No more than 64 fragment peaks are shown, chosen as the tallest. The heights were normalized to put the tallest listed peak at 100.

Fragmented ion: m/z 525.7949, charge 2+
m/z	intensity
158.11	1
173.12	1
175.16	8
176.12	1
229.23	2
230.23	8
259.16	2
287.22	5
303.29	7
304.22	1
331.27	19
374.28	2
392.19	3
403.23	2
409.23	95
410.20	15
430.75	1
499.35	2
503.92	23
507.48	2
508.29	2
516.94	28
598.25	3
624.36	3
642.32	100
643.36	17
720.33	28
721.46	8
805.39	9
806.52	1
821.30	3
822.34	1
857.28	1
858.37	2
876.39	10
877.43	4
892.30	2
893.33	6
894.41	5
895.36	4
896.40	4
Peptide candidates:
1) [TMT6plex]-TPVDYAR: 95%
PTMs: a TMT 6/10/11-plex tag on the N-terminus
Formula: C44[13C]4H76N11[15N]O14
Calculated monoisotopic mass: 1049.5708 Da
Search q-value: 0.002
Source protein: ARF GTPase-activating protein GIT2 (GIT2, Q14161)
Protein positions: 202-208
Organism: Homo sapiens
Measured neutral mass: 1049.575 Da
Order not fixed by the main ion series: P2-D4
Identified fragments: y1+ = 175.16; y3+ = 409.23; y6+ = 720.33; b1+ = 331.27; b4+ = 642.32; b5+ = 805.39; b6+ = 876.39; y3-NH3+ = 392.19; b4-H2O+ = 624.36; a3+ = 499.35; p-H2O++ = 516.94; b4+ isotope = 643.36; y6+ isotope = 721.46; b5+ isotope = 806.52; b6+ isotope = 877.43

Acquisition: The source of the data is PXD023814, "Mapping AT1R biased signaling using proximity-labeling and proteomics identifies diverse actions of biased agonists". The sample derives from Homo sapiens. Experimental condition: material: cells (streptavidin-enriched proximity-labeled proteins); genotype: doxycycline-inducible AT1R-APEX overexpression; extract: biotin-streptavidin enrichment; method: TMT multiplexed labeling, Orbitrap. The enzyme used for digestion was trypsin. Dissociation method: CID. MS2 resolution: low (0.5 m/z tolerance).